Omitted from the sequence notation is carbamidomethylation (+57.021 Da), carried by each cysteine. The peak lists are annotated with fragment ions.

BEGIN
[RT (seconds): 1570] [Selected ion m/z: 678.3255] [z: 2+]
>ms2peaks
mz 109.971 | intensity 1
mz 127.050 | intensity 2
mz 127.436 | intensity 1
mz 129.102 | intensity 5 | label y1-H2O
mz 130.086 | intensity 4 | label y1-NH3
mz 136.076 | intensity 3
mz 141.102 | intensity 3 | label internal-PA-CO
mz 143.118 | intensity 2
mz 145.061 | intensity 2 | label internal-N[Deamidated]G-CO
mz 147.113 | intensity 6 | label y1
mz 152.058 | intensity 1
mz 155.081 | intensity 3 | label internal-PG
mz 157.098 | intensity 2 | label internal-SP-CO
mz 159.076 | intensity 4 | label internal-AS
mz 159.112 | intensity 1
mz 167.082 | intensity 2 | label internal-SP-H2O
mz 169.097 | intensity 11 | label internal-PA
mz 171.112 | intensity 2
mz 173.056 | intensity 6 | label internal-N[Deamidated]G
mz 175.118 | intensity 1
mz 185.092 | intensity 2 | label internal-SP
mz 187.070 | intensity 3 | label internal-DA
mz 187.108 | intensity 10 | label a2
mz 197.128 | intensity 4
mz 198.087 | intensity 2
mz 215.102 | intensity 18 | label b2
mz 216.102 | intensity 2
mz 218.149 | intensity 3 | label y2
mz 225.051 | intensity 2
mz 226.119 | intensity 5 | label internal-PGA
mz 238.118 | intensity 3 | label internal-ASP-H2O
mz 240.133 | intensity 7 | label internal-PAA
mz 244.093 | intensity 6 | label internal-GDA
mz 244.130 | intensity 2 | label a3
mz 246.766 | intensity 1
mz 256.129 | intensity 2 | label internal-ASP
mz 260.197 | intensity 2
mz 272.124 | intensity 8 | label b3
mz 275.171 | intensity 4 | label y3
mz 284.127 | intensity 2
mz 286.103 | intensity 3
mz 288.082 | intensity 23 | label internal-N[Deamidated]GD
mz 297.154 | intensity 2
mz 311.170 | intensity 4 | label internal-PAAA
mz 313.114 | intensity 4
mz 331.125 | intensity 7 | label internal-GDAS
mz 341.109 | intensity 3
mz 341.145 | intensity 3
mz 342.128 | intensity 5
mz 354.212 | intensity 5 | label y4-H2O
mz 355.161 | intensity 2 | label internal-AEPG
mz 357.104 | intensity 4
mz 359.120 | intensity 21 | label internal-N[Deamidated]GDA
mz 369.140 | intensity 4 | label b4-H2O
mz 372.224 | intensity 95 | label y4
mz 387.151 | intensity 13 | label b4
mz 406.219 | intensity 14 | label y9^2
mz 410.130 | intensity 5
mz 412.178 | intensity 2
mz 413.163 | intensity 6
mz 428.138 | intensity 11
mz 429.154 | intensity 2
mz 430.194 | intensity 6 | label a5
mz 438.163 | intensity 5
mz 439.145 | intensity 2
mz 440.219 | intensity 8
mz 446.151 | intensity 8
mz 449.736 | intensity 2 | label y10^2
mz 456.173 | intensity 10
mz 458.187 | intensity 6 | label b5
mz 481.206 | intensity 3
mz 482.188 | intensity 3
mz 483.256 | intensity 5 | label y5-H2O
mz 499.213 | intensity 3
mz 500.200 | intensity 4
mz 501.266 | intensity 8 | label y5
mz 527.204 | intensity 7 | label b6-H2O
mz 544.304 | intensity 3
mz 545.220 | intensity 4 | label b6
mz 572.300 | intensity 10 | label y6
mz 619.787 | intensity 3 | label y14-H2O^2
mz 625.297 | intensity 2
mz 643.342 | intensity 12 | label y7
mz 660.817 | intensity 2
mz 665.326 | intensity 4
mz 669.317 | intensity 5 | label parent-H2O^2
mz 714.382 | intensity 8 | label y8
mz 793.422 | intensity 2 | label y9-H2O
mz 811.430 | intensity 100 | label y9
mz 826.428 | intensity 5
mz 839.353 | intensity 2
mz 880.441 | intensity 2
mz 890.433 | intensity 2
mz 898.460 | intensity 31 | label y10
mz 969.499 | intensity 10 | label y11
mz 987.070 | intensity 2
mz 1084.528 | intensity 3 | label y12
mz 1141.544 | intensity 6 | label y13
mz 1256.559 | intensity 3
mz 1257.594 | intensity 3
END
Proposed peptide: VN[Deamidated]GDASPAAAEPGAK
Confidence: near certain
PTMs: deamidation on N2
Precursor error: -0.0 ppm
Bond coverage: 13 of 14
Precursor neutral mass: 1354.636 Da

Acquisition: Sample organism: Mus musculus. Retinal proteomes of inherited retinal degeneration mouse models were compared with age- and sex-matched wild-type mice to find shared disease pathways and possible drug targets in retinitis pigmentosa. This set holds the rd10 cohort reared in darkness to postnatal day 28, then moved to cyclic light and sampled at postnatal day 38, with 6 rd10 and 6 wild-type retinas analysed by data-dependent acquisition. Sample conditions: material: retina; genotype: Pde6b rd10 homozygous; health: retinitis pigmentosa model; time: postnatal day 38; setting: dark rearing to postnatal day 28, then cyclic light rearing for 9 days; sex: female. For digestion, trypsin was used. MS2 spectra: HCD, acquired on Q Exactive.